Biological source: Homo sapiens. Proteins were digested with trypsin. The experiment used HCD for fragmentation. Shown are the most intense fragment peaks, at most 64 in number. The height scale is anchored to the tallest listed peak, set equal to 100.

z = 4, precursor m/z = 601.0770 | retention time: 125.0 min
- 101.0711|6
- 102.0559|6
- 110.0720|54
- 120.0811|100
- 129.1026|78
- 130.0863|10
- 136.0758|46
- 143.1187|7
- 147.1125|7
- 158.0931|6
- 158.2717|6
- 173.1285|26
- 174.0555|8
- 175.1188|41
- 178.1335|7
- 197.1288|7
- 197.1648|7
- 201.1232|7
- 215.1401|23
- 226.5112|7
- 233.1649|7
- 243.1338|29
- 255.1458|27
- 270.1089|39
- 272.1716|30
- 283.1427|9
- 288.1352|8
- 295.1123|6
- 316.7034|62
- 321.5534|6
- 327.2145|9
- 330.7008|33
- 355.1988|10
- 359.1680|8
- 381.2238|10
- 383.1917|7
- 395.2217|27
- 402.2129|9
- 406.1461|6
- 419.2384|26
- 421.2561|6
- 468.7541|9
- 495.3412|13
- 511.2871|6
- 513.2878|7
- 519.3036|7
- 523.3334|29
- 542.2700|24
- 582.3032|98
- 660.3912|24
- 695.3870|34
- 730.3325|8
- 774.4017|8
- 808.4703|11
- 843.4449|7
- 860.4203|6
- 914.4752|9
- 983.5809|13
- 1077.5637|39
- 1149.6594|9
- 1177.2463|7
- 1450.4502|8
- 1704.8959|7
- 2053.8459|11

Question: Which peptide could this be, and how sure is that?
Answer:
* IGRPVHEFM[Oxidation]LKPGDLLYFPR - firm

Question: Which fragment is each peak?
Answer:
y1+ +R	175.1188
y2+ +P	272.1716
y3+ +F	419.2384
y4+ +Y	582.3032
y5+ +L	695.3870
y6+ +L	808.4703
y9+ +PGD	1077.5637
b3+ +IGR	327.2145
b5+ +PV	523.3334
b6+ +H	660.3912
b6++	330.7008
b7++ +E	395.2217
b8++ +F	468.7541
b9++ +M[Oxidation]	542.2700
y1-NH3+	158.0931
y2-NH3+	255.1458
y3-NH3+	402.2129
y4-NH3++	283.1427
a2+	143.1187
a5+	495.3412
internal PV	197.1288
internal PGD	270.1089
internal FM[Oxidation]	295.1123
internal PGDL	383.1917
imm. E	102.0559
imm. H	110.0720
imm. F	120.0811
imm. Y	136.0758

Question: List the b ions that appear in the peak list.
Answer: b3, b5, b6, b7, b8 and b9.

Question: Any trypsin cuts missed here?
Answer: Count: 0.

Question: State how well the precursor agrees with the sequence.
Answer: The expected m/z is 601.0767, making the error +0.5 ppm.

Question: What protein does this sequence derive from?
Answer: Ribosomal oxygenase 2 (RIOX2, Q8IUF8), residues 217 to 236.